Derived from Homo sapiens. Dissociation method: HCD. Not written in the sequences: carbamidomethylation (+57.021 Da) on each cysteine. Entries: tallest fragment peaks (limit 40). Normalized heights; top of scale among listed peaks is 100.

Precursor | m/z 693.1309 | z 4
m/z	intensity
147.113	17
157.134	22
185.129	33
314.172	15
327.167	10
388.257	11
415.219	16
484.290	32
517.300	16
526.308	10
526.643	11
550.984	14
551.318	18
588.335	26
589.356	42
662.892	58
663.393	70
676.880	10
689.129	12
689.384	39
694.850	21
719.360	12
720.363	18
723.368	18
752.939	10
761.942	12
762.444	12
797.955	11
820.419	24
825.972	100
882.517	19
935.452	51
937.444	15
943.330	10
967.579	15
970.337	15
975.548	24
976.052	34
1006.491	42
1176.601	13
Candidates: {"RKLPVSSAQPLFPTAGLADMTAELQK": 0.99}
Formula: C123H205N33O37S; Mass error: +1.8 ppm; Intensity explained: 85%; Neutral mass: 2768.494 Da; Order not shown by the fragments: R1-Q9, P10-L11, P13-T14, L24-Q25
Assignments: b16++ at 825.972; b12++ 13C at 663.393; b12++ at 662.892; y8+ at 935.452; y9+ at 1006.491; b11++ at 589.356; y6+ at 689.384; b19++ 13C at 976.052; int(LA) at 185.129; b9++ at 484.290; y5+ at 588.335; y7+ at 820.419; b19++ at 975.548; int(LA-CO) at 157.134; b17++ at 882.517; y14++ at 723.368; b16+++ 13C at 551.318; y1+ at 147.113; int(TAEL) at 415.219; y4+ at 517.300; b9+ at 967.579; int(AEL) at 314.172; b16+++ at 550.984; y11+ at 1176.601; b14++ 13C at 762.444; b14++ at 761.942; y3+ at 388.257; int(PTAG) at 327.167; b14-H2O++ at 752.939